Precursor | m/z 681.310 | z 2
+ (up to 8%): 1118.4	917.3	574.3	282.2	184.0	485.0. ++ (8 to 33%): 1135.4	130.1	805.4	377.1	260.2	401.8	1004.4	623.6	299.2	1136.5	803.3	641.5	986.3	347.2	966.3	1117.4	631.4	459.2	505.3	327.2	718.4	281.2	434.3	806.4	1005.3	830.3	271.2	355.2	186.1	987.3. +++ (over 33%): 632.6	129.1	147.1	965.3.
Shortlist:
- KGIC[+57.0215]SSGS[+79.9663]ASSLK, medium
- KGIC[+57.0215]SS[+79.9663]GSASSLK, very low
- KGIC[+57.0215]S[+79.9663]SGSASSLK, very low
Positional isomers that this scan does not fully resolve.
From protein: Cold-regulated protein 27 (COR27, Q8L8T7); Organism: Arabidopsis thaliana
Fragment matches (first sequence):
- y1, 147.1
- y2, 260.2
- y3, 347.2
- y4, 434.3
- y5, 505.3
- b2, 186.1
- b3, 299.2
- b4, 459.2
- y1-H2O, 129.1
- y6-H3PO4, 574.3
- y7-H3PO4, 631.4
- y8-H3PO4, 718.4
- y9-H3PO4, 805.4
- y10-H3PO4, 965.3
- y12-H3PO4, 1135.4
- b3-H2O, 281.2
- b9-H3PO4, 830.3
- b10-H3PO4, 917.3
- b11-H3PO4, 1004.4
- b12-H3PO4, 1117.4
- a3, 271.2
- precursor-H3PO4++, 632.6
- y9-H3PO4 isotope, 806.4
- y10-H3PO4 isotope, 966.3
- b11-H3PO4 isotope, 1005.3
- b12-H3PO4 isotope, 1118.4
- y12-H3PO4 isotope, 1136.5

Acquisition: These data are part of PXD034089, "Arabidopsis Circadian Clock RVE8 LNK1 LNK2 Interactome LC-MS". The analysed material came from Arabidopsis thaliana. Experimental condition: material: seedlings; medium: half-strength Murashige and Skoog agar with 1% sucrose; setting: 12 h light:12 h dark, 22 °C; treatment: YFP-COR27 bait; genotype: 35S::YFP-COR27; time: ZT9. Mass spectrometer used: Orbitrap Fusion Lumos. The fragment scans are low resolution (about ±0.5 m/z).